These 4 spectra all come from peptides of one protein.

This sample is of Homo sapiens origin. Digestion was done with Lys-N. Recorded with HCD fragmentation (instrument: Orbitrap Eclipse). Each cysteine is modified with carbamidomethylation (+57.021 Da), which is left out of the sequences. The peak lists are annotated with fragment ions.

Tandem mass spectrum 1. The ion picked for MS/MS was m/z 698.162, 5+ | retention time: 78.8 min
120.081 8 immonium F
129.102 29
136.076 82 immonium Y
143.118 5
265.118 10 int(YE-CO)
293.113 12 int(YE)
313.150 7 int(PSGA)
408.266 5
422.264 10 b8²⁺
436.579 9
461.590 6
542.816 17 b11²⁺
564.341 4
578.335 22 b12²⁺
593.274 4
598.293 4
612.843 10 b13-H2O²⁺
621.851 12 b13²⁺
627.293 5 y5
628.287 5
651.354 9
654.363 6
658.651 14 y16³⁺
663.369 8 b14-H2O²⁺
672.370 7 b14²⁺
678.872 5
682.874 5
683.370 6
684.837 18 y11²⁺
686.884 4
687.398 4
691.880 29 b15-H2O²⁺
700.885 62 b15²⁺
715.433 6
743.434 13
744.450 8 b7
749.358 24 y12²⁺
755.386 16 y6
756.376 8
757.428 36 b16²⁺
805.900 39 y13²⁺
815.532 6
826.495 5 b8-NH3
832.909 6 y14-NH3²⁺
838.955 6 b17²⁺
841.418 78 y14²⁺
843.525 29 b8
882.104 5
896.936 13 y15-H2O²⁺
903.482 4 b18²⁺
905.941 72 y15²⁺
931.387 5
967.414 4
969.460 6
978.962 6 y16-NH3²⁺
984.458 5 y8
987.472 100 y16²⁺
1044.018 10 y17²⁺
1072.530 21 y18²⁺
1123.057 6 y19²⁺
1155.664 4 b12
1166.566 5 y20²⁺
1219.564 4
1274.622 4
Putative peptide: KGLFRAAVPSGASTGIYEALELRDNDKTRYMG - 99%

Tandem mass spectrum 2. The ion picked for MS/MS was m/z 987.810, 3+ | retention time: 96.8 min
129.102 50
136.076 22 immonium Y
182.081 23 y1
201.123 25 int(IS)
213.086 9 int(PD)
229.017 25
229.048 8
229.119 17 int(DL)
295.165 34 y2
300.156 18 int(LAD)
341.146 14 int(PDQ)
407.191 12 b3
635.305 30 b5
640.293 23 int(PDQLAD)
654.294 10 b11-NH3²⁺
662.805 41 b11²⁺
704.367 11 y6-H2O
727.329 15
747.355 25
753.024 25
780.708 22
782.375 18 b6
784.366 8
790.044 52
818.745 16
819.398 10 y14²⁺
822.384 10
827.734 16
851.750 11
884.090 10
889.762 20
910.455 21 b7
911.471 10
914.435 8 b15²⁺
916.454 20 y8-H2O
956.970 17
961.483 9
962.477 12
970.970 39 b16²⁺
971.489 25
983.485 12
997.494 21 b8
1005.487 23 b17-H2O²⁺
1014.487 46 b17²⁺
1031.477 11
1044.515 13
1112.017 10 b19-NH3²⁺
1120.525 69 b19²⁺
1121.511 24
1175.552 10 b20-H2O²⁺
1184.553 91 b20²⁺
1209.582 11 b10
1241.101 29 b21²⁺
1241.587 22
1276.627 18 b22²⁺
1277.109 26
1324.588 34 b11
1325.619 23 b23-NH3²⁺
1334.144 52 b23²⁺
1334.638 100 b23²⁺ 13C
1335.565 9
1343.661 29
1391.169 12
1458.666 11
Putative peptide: KYDLDFKSPDDPSRYISPDQLADLY - 99%

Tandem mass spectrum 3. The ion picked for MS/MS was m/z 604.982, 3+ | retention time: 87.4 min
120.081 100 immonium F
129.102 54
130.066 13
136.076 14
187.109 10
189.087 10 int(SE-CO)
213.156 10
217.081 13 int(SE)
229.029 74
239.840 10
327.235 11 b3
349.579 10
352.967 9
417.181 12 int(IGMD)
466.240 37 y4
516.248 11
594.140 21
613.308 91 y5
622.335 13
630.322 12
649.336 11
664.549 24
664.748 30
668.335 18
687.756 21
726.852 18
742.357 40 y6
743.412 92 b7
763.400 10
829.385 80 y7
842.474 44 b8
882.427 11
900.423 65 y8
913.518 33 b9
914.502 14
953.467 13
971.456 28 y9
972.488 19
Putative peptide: KVVIGMDVAASEFFRSG - 99%

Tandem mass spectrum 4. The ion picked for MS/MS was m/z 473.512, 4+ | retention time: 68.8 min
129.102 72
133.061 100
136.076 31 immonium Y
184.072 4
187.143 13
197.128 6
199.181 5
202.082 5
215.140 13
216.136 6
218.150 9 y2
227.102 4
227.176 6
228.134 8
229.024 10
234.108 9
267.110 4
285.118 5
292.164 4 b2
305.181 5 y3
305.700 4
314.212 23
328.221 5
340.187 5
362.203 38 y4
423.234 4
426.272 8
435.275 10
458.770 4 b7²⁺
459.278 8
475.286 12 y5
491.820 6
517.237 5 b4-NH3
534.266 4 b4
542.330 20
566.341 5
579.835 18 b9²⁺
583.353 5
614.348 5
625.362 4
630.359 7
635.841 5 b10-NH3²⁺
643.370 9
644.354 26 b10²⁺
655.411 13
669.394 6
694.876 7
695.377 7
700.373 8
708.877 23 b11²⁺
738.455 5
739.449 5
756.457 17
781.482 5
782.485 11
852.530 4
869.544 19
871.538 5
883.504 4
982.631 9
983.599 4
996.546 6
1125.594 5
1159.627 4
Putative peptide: KYNQLLRIEEELGSKA - 99%
Apparently also in the isolation window: KKGDILTLLNSTN [z=3] - 133.06 [y1] | 234.11 [y2] | 542.33 [b5] | 655.41 [b6] | 756.46 [b7] | 869.54 [b8] | 982.63 [b9]

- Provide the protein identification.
  Alpha-enolase (ENO1, P06733).

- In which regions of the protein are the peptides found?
  KGLFRAAVPSGASTGIYEALELRDNDKTRYMG (28-59), KVVIGMDVAASEFFRSG (239-255), KYDLDFKSPDDPSRYISPDQLADLY (256-280), KYNQLLRIEEELGSKA (406-421).

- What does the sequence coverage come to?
  Sequence coverage is 21% (90 of 434 residues).